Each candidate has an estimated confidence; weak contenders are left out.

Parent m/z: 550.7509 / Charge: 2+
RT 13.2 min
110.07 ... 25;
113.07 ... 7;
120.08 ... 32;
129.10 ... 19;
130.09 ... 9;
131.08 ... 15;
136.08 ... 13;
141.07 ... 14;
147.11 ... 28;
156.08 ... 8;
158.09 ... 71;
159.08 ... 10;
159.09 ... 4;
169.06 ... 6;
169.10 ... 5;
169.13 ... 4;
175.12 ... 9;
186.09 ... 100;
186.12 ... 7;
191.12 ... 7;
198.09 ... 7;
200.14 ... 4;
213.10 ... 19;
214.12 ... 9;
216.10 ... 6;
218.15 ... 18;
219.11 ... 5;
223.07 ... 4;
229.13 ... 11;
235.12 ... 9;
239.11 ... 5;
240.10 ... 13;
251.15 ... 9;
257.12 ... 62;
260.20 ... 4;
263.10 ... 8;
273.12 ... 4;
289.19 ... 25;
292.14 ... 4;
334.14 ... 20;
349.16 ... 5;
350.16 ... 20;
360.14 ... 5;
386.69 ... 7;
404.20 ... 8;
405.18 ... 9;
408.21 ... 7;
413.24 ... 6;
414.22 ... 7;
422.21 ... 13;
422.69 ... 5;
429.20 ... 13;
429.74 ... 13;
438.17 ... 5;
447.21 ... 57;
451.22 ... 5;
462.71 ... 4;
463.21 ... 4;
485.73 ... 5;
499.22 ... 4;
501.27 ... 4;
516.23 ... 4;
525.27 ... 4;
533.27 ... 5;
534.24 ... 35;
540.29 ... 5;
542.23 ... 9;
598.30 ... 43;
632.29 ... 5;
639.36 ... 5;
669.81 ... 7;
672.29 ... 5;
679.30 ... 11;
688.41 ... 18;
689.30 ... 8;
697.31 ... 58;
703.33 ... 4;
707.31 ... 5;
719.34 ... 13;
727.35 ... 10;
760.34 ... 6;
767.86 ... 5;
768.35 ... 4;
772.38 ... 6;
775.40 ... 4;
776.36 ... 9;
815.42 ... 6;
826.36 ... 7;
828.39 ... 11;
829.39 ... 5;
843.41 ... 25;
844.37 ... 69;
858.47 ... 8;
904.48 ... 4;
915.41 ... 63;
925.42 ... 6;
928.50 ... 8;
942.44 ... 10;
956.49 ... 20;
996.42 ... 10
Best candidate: NAAFYSPHGH, probability 0.99
Mods: none; Molecular formula: C50H65N15O14; Mass error: +3.4 ppm; Matched intensity: 54%; Protein match: Eukaryotic translation initiation factor 2A (Eif2a, Q8BJW6); Position in protein: 318-327; Organism: Mus musculus
Fragment ions:
imm H: 110.07
imm F: 120.08
imm Y: 136.08
y1: 156.08
a2: 158.09
a2 isotope: 159.09
b2-NH3: 169.06
b2: 186.09
AF-CO internal: 191.12
y2: 213.10
AF internal: 219.11
a3: 229.13
PH internal: 235.12
b3-H2O: 239.11
b3-NH3: 240.10
b3: 257.12
PHG internal: 292.14
y6++: 349.16
y3: 350.16
y7++: 422.69
y4-H2O: 429.20
y4: 447.21
y5-H2O: 516.23
y5: 534.24
precursor-NH3++: 542.23
y6-H2O: 679.30
y6: 697.31
y7-H2O: 826.36
y7: 844.37
y8: 915.41

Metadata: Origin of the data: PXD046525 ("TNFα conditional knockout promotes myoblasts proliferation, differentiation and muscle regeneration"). Derived from Mus musculus. Sample details: material: primary myoblasts; genotype: floxed control (Tnf flox); time: 2 days differentiation; extract: nuclear protein fraction. Enzymatic digestion was performed using trypsin. Recorded with HCD fragmentation (instrument: Orbitrap Exploris 480).